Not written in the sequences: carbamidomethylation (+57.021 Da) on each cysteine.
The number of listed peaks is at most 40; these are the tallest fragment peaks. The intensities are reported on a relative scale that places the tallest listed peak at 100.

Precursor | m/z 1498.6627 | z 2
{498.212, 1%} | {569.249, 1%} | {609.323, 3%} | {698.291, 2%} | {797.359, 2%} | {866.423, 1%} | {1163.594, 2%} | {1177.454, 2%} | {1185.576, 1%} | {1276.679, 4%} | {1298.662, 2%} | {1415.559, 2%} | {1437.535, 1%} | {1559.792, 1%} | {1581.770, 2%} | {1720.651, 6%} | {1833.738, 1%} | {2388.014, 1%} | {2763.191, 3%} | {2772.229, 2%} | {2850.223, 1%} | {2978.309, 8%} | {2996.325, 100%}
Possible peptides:
  SHCIAEVENDEMPADLPSLAADFVESK with a sodium ion in place of a proton (+21.982 Da) (unlocalised) [very likely, 90%]
From protein: Albumin (ALB, P02768) | Organism: Homo sapiens | Measured neutral mass: 2995.311 Da
Peak identities: y5 (609.323), y8 (866.423), y11 (1163.594), y12 (1276.679), y15 (1559.792), y25 (2772.229), b4 (498.212), b5 (569.249), b6 (698.291), b7 (797.359), b10 (1177.454), b12 (1437.535), b15 (1720.651), b16 (1833.738), b22 (2388.014), b25 (2763.191), b26 (2850.223), p (2996.325)

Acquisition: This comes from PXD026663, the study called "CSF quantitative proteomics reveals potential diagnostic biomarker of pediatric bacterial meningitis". Organism of origin: Homo sapiens. Recorded for this sample: material: cerebrospinal fluid. Digestion of the proteins employed trypsin. What were the spectra measured on? Q Exactive. Fragment peaks have been charge-reduced to 1+ wherever their charge could be determined.